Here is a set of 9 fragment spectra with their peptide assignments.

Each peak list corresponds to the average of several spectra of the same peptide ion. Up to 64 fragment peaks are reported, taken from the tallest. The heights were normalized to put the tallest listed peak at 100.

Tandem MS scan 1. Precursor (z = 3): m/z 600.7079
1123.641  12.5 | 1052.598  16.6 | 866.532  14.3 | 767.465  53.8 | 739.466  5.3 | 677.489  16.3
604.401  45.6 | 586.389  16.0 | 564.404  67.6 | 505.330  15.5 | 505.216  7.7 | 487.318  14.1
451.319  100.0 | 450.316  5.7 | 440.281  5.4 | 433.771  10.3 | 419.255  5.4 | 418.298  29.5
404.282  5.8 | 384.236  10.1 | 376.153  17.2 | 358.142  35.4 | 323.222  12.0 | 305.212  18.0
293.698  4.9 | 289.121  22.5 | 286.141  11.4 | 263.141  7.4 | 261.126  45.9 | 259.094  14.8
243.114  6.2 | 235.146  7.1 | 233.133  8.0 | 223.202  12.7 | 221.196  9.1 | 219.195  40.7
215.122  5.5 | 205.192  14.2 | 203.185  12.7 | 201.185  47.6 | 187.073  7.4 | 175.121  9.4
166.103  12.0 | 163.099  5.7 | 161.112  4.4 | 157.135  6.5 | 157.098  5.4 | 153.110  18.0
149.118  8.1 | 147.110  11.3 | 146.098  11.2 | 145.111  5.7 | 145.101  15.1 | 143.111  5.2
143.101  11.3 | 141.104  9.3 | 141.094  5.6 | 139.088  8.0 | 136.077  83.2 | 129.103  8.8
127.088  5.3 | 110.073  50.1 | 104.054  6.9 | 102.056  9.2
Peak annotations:
y(1) +K[+304.2054]: 451.32
y(2) +L: 564.40
y(3) +L: 677.49
b(1) +[+304.2054]-I: 418.30
b(2) +S: 505.33
b(3) +V: 604.40
b(4) +Y: 767.47
b(5) +V: 866.53
b(7) +AD: 1052.60
b(8) +A: 1123.64
b(2)-H2O: 487.32
b(3)-H2O: 586.39
a(4): 739.47
AD internal: 187.07
VY-CO internal: 235.15
VY internal: 263.14
VAD internal: 286.14
imm(Y): 136.08
tag ion: 305.21
ID: [+304.2054]-ISVYVADALLK[+304.2054]
Estimated probability: 0.99
Next best: none in contention

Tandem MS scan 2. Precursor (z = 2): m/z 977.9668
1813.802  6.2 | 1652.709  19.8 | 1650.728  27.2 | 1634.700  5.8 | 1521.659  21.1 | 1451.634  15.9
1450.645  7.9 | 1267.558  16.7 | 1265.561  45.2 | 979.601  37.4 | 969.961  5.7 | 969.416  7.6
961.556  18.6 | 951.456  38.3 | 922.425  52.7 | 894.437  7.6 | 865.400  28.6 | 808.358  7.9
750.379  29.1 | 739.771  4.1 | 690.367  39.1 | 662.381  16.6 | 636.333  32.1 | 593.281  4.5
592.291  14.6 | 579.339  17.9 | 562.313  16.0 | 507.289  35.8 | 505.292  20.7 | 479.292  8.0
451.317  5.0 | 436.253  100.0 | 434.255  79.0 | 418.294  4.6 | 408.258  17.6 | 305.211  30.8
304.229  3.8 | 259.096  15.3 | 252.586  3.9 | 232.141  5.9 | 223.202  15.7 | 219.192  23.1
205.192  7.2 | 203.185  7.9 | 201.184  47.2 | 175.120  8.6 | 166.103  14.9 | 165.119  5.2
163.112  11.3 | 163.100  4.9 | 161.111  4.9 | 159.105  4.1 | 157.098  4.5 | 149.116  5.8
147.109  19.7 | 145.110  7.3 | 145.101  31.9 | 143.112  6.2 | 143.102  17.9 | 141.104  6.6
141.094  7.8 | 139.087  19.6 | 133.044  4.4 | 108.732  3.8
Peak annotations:
y(1) +R: 175.12
y(2) +G: 232.14
y(5) +TC[+57.0215]V: 592.29
y(7) +SE: 808.36
y(11): 1265.56
y(13) +GQ: 1450.65
y(14) +A: 1521.66
b(1) +[+304.2054]-E: 434.26
b(2) +A: 505.29
b(3) +G: 562.31
b(4) +Q: 690.37
a(4): 662.38
imm(C(cam)): 133.04
tag ion: 305.21
ID: [+304.2054]-EAGQPTVC[+57.0215]SETC[+57.0215]VGR
Estimated probability: 0.99
Next best: none in contention

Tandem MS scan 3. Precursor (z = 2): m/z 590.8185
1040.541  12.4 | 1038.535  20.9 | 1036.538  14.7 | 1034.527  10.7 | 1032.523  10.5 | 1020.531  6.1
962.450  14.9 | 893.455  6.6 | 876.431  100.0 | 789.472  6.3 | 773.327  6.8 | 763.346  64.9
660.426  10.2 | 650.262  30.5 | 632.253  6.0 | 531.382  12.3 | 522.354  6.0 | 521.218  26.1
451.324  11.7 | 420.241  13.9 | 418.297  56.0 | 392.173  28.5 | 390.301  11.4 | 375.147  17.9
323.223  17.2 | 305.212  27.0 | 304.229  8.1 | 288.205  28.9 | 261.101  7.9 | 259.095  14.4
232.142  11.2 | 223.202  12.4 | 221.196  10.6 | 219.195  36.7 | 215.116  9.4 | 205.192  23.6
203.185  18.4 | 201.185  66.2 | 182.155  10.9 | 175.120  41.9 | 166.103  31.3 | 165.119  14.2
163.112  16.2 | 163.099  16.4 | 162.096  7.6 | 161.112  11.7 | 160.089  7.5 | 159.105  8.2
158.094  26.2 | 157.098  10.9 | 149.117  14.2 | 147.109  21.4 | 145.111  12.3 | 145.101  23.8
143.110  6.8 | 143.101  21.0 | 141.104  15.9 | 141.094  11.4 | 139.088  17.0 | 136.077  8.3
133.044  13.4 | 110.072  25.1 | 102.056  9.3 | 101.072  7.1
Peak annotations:
y(1) +R: 175.12
y(2) +G: 232.14
y(3) +C[+57.0215]: 392.17
y(4) +E: 521.22
y(5) +E: 650.26
y(6) +I: 763.35
b(1) +[+304.2054]-I: 418.30
b(2) +I: 531.38
b(3) +E: 660.43
b(4) +E: 789.47
y(1)-NH3: 158.09
y(2)-NH3: 215.12
y(3)-NH3: 375.15
y(5)-H2O: 632.25
a(1): 390.30
imm(E): 102.06
imm(C(cam)): 133.04
tag ion: 305.21
ID: [+304.2054]-IIEEC[+57.0215]GR
Estimated probability: 0.99
Next best: none in contention

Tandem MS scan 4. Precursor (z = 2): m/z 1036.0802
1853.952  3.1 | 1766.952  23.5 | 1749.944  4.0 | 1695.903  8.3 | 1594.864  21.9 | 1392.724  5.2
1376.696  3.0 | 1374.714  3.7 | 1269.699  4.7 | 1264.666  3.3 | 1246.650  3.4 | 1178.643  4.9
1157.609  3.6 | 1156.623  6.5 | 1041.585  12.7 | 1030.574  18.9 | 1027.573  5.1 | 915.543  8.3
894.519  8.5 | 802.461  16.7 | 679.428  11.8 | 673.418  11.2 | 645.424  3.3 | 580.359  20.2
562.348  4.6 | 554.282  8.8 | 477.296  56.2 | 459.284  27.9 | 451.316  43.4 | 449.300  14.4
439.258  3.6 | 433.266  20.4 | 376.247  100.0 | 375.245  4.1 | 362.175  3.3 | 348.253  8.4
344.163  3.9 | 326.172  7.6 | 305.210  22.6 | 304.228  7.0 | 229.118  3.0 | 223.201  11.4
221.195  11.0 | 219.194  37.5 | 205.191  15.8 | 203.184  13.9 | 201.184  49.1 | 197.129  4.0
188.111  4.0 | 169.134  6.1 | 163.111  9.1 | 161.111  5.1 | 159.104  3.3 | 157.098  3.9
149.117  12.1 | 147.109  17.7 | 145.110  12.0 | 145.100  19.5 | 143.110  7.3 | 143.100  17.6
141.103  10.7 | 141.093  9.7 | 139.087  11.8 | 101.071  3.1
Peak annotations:
y(1) +K[+304.2054]: 451.32
y(2) +E: 580.36
y(3) +V: 679.43
y(5) +SQ: 894.52
y(6) +F: 1041.59
y(7) +D: 1156.62
y(8) +L: 1269.70
y(11) +PVE: 1594.86
y(12) +T: 1695.90
b(1) +[+304.2054]-A: 376.25
b(2) +T: 477.30
b(4) +PV: 673.42
b(5) +E: 802.46
b(6) +L: 915.54
b(7) +D: 1030.57
b(9) +FS: 1264.67
b(10) +Q: 1392.72
y(2)-H2O: 562.35
b(2)-H2O: 459.28
b(9)-H2O: 1246.65
b(10)-H2O: 1374.71
a(1): 348.25
a(2): 449.30
a(4): 645.42
precursor-NH3(2+): 1027.57
PV-CO internal: 169.13
PV internal: 197.13
VE internal: 229.12
PVE internal: 326.17
PVEL internal: 439.26
PVELD internal: 554.28
imm(Q): 101.07
tag ion: 305.21
y(7) M+1: 1157.61
ID: [+304.2054]-ATPVELDFSQVEK[+304.2054]
Estimated probability: 0.99
Next best: none in contention

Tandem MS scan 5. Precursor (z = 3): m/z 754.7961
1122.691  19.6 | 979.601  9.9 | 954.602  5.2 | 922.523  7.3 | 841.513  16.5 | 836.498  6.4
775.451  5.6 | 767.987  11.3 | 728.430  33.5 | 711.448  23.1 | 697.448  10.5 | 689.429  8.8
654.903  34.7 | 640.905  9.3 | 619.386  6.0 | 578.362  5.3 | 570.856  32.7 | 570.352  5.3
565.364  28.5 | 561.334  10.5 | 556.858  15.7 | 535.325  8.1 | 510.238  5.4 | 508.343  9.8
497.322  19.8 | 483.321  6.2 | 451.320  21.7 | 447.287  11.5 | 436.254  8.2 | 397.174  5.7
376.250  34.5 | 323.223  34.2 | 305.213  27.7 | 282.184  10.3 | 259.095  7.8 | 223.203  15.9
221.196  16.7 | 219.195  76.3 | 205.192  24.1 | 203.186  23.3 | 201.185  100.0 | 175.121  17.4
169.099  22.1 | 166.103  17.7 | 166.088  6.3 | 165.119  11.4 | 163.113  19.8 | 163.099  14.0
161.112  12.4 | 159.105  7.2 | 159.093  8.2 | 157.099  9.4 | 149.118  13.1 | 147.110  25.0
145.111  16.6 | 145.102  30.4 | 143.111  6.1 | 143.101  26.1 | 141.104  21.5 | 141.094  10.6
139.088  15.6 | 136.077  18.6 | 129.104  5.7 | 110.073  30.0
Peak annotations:
y(1) +K[+304.2054]: 451.32
y(2) +G: 508.34
y(3) +G: 565.36
y(4) +Y: 728.43
y(5) +I: 841.51
y(6) +I: 954.60
y(8) +PA: 1122.69
b(1) +[+304.2054]-A: 376.25
b(2) +A: 447.29
b(3) +N: 561.33
b(4)(2+) +K[+304.2054]: 497.32
b(5)(2+) +F: 570.86
b(6)(2+) +P: 619.39
b(7)(2+) +A: 654.90
b(8)(2+) +I: 711.45
b(9)(2+) +I: 767.99
PAI internal: 282.18
imm(Y): 136.08
tag ion: 305.21
ID: [+304.2054]-AANK[+304.2054]FPAIIYGGK[+304.2054]
Estimated probability: 0.99
Next best: none in contention

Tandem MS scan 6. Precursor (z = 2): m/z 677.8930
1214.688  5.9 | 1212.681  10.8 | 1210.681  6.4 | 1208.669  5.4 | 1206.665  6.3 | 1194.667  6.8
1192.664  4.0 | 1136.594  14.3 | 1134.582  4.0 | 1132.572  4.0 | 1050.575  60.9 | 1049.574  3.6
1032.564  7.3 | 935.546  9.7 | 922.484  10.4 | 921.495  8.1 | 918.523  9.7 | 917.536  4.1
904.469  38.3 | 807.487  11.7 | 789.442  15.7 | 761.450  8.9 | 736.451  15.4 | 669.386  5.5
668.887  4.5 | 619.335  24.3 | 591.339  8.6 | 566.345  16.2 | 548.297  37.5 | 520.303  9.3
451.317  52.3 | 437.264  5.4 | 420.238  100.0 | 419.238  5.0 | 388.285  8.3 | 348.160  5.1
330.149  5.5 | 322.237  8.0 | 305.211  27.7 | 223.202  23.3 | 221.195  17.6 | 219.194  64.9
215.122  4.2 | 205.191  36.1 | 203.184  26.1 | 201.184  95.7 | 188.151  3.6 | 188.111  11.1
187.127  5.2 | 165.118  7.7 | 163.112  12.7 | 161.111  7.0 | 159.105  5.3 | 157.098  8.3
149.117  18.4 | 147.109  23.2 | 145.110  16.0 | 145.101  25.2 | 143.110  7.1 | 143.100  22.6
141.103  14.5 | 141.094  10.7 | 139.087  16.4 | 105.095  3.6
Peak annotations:
y(1) +K[+304.2054]: 451.32
y(2) +D: 566.35
y(4) +GI: 736.45
y(5) +A: 807.49
y(6) +Q: 935.55
b(1) +[+304.2054]-D: 420.24
b(2) +Q: 548.30
b(3) +A: 619.34
b(5) +GI: 789.44
b(6) +D: 904.47
y(6)-H2O: 917.54
y(6)-NH3: 918.52
a(2): 520.30
a(3): 591.34
a(5): 761.45
precursor-H2O(2+): 668.89
precursor-NH3(2+): 669.39
tag ion: 305.21
ID: [+304.2054]-DQAGIDK[+304.2054]
Estimated probability: 0.99
Next best: none in contention

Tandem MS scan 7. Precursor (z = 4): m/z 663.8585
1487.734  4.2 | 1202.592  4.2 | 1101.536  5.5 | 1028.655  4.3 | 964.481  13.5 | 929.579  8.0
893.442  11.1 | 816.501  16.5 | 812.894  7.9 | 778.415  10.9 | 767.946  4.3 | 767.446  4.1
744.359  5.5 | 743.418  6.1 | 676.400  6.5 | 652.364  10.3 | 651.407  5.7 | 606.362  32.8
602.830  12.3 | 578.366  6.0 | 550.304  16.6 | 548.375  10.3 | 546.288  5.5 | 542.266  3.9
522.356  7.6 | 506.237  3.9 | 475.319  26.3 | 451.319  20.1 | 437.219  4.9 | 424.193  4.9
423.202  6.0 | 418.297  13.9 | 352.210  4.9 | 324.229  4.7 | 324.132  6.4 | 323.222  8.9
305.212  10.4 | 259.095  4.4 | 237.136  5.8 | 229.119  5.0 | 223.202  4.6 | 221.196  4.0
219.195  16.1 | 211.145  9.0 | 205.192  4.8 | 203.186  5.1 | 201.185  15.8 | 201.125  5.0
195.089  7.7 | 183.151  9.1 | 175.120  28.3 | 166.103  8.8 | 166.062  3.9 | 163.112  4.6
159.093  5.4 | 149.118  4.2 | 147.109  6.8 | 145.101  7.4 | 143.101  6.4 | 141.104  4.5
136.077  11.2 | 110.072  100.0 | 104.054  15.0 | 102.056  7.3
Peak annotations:
y(1) +R: 175.12
y(3) +FD: 437.22
y(4) +I: 550.30
y(6) +ID: 778.42
y(7) +D: 893.44
y(8) +A: 964.48
y(9) +H: 1101.54
y(10) +T: 1202.59
y(13) +GEV: 1487.73
y(13)(2+): 744.36
y(14)(2+) +H: 812.89
y(14)(3+): 542.27
b(1) +[+304.2054]-I: 418.30
b(2) +G: 475.32
b(3) +M: 606.36
b(5) +PL: 816.50
b(6) +L: 929.58
b(7) +V: 1028.66
b(10)(2+) +HGE: 676.40
b(12)-H2O(2+): 767.45
a(3): 578.37
PL-CO internal: 183.15
HG internal: 195.09
VT internal: 201.13
PL internal: 211.15
EV internal: 229.12
VH internal: 237.14
HGE internal: 324.13
PLL internal: 324.23
VHGE internal: 423.20
imm(E): 102.06
imm(M): 104.05
imm(H): 110.07
tag ion: 305.21
b(12)-H2O(2+) M+1: 767.95
ID: [+304.2054]-IGMPLLVHGEVTHADIDIFDR
Estimated probability: 0.99
Next best: none in contention

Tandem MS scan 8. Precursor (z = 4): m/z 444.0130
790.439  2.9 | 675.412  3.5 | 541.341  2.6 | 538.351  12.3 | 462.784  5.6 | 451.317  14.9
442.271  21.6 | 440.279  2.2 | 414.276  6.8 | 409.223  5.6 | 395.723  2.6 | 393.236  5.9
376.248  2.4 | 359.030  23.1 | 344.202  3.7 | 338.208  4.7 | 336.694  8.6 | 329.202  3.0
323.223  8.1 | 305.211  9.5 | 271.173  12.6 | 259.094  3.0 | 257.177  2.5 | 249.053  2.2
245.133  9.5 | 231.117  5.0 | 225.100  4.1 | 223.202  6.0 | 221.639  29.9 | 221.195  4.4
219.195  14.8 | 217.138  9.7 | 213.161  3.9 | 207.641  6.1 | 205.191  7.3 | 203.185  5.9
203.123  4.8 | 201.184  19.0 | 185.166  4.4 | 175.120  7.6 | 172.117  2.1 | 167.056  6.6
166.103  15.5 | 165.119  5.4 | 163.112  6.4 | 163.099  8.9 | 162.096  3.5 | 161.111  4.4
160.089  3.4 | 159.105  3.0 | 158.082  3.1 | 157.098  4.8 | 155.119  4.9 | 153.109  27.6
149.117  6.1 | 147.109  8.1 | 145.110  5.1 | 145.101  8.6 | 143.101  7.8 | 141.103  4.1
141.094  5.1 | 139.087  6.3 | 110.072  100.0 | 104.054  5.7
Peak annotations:
y(1) +K[+304.2054]: 451.32
y(2) +S: 538.35
y(3) +H: 675.41
y(3)(2+): 338.21
y(4) +D: 790.44
y(4)(2+): 395.72
b(1) +[+304.2054]-H: 442.27
b(1)(2+): 221.64
b(2) +V: 541.34
b(2)(2+): 271.17
b(3)(2+) +M: 336.69
b(4)(2+) +L: 393.24
y(3)-H2O(2+): 329.20
a(1): 414.28
LV-CO internal: 185.17
VM-CO internal: 203.12
LV internal: 213.16
ML-CO internal: 217.14
HS internal: 225.10
VM internal: 231.12
ML internal: 245.13
VML internal: 344.20
imm(M): 104.05
imm(H): 110.07
tag ion: 305.21
ID: [+304.2054]-HVMLVVDHSK[+304.2054]
Estimated probability: 0.99
Next best: none in contention

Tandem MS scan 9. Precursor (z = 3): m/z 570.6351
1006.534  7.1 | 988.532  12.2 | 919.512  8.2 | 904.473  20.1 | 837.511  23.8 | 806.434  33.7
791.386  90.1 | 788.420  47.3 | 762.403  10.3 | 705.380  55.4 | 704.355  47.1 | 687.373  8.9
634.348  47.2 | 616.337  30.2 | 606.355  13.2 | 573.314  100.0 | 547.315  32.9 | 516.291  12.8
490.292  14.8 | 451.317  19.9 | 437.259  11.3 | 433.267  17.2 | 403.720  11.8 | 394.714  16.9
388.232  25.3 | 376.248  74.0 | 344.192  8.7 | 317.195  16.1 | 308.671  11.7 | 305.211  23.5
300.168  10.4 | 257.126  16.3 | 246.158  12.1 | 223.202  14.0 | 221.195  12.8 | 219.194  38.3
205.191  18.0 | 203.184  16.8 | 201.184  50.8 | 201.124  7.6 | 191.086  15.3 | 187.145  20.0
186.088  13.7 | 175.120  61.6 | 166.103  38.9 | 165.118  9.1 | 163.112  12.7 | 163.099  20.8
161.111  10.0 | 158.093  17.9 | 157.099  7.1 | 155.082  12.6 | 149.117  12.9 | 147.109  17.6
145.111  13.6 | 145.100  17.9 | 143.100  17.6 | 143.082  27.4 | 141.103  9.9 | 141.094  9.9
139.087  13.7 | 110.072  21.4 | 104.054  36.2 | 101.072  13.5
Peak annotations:
y(1) +R: 175.12
y(2) +A: 246.16
y(3) +A: 317.20
y(4) +A: 388.23
y(5) +Q: 516.29
y(6) +G: 573.31
y(7) +M: 704.36
y(8) +S: 791.39
y(9) +L: 904.47
b(1) +[+304.2054]-A: 376.25
b(2) +G: 433.27
b(3) +G: 490.29
b(4) +G: 547.32
b(5) +S: 634.35
b(6) +A: 705.38
b(7) +T: 806.43
b(8) +L: 919.51
y(1)-NH3: 158.09
y(3)-NH3: 300.17
b(5)-H2O: 616.34
b(6)-H2O: 687.37
b(7)-H2O: 788.42
b(9)-H2O: 988.53
a(5): 606.36
AA internal: 143.08
GQ internal: 186.09
LS internal: 201.12
GQA internal: 257.13
imm(Q): 101.07
imm(M): 104.05
tag ion: 305.21
ID: [+304.2054]-AGGGSATLSMGQAAAR
Estimated probability: 0.99
Next best: none in contention

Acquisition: The sample was obtained from Escherichia coli. Fragmentation mode: HCD.